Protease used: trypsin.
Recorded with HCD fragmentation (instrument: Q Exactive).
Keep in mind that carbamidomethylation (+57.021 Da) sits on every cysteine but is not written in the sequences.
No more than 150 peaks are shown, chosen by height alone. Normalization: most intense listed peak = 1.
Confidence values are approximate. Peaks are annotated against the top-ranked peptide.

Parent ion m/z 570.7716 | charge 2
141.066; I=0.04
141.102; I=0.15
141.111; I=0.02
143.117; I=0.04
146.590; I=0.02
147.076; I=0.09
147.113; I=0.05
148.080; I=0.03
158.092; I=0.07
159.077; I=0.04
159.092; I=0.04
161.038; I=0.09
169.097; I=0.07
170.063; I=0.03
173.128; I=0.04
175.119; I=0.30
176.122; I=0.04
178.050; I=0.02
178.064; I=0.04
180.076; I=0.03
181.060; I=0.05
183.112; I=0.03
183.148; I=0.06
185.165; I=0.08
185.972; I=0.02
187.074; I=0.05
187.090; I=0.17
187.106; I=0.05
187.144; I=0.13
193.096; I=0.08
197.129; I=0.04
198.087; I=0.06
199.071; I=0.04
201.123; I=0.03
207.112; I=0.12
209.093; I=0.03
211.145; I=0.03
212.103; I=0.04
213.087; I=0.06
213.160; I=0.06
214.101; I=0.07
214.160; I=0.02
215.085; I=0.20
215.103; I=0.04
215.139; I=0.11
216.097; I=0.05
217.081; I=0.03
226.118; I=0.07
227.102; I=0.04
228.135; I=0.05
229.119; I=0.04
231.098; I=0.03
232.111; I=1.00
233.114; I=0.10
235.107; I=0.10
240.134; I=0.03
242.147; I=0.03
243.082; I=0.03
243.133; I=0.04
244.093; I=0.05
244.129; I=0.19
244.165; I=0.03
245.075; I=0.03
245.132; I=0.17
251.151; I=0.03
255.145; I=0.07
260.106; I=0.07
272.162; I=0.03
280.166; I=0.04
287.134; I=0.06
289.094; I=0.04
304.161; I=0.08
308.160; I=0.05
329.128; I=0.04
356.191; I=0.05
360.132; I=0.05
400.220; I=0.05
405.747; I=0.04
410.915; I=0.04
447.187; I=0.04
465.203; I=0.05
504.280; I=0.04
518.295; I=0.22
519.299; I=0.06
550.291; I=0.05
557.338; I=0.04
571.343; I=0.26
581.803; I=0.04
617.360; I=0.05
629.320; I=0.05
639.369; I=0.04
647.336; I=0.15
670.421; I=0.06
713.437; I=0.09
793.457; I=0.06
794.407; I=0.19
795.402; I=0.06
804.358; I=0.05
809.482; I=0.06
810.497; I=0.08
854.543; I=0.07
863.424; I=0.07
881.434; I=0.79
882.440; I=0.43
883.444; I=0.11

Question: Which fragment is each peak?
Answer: 232.111: a2, 881.434: y7, 882.440: y7 iso1, 175.119: y1, 518.295: y4, 794.407: y6, 647.336: y5, 187.144: int TL-CO, 207.112: int SF-CO, 883.444: y7 iso2, 215.139: int TL, 233.114: a2 iso1, 235.107: int SF, 304.161: y2, 863.424: y7-H2O, 158.092: y1-NH3, 260.106: b2, 287.134: y2-NH3, 213.087: int ET-H2O, 519.299: y4 iso1, 400.220: y3-NH3, 629.320: y5-H2O, 329.128: b3-H2O, 197.129: int TL-H2O, 176.122: y1 iso1, 243.133: int LE, 231.098: int ET

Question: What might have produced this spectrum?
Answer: CVSFETLER 0.99

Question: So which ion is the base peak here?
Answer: The peak at m/z 232.111 is a2: the first 2 residues (CV), charge 1+, minus CO.

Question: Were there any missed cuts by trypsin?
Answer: No.

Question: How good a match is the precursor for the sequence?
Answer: Calc. m/z 570.7713, error +0.5 ppm.

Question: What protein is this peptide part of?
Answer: 3-hydroxy-3-methylglutaryl coenzyme A reductase (MMYC01_203498, A0A175W7B1), residues 865 to 873.